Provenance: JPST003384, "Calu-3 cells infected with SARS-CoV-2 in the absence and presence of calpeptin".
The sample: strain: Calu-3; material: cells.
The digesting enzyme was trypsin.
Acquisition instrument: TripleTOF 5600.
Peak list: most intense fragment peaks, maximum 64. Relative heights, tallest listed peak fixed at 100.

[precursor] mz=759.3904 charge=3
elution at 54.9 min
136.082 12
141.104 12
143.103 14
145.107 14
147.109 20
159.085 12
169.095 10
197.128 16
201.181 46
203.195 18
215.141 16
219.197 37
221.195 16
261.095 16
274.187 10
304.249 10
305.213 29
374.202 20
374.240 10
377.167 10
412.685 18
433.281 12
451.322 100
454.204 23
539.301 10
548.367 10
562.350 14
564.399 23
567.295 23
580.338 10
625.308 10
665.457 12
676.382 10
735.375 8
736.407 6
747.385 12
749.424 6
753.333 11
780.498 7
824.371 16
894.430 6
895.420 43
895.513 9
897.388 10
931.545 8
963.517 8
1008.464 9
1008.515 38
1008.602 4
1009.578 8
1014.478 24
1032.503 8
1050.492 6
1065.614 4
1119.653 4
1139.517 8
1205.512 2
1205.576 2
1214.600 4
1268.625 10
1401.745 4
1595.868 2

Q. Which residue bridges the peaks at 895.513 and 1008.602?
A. Difference 113.089, in line with leucine or isoleucine (L/I) (residue mass 113.084).

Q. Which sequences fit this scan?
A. (itraq8)-C(mmts)GNQAAIMELDDTLK(itraq8)
ID confidence: near certain

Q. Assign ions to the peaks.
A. y1 = 451.322 | y2 = 564.399 | y3 = 665.457 | y5 = 895.513 | y6 = 1008.602 | b1 = 454.204 | b4 = 753.333 | b5 = 824.371 | b6 = 895.420 | b7 = 1008.515 | b8 = 1139.517 | y2-17^2+ = 274.187 | intact tag = 305.213

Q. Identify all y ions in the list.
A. y1, y2, y3, y5 and y6.